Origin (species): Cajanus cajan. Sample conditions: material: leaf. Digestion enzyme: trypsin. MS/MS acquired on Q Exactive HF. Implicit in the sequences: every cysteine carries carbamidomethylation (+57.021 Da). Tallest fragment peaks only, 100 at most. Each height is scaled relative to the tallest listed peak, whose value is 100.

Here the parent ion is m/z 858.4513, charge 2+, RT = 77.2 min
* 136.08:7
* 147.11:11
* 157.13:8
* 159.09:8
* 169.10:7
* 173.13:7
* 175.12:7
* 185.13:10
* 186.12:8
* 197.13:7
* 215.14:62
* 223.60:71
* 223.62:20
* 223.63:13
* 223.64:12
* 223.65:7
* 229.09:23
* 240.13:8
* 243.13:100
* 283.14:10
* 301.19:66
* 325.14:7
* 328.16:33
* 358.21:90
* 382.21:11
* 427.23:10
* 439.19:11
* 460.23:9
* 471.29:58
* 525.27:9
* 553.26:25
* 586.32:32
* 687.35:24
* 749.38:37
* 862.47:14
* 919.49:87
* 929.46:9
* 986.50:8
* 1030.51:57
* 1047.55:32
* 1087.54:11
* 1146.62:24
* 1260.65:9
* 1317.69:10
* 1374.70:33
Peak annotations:
imm. Y 136.08
y1 147.11
y2-H2O 186.12
a2 215.14
GGN internal 229.09
b2 243.13
y3 301.19
VGGN internal 328.16
y4 358.21
y5 471.29
b6-NH3 553.26
y6 586.32
y7 749.38
y8 862.47
y9 919.49
y10-NH3 1030.51
y10 1047.55
y11 1146.62
y12 1260.65
y13 1317.69
y14 1374.70
Possible peptides:
* LEVGGNVQGLYDLGPGK (confidence 99%)
Chemical formula: C76H122N20O25; Precursor mass error: -0.6 ppm; Bond coverage: 14 of 16; Protein match: carotenoid 9,10-dioxygenase (KK1_022683, A0A151TPR4); Order not shown by the fragments: L1-E2, P15-G16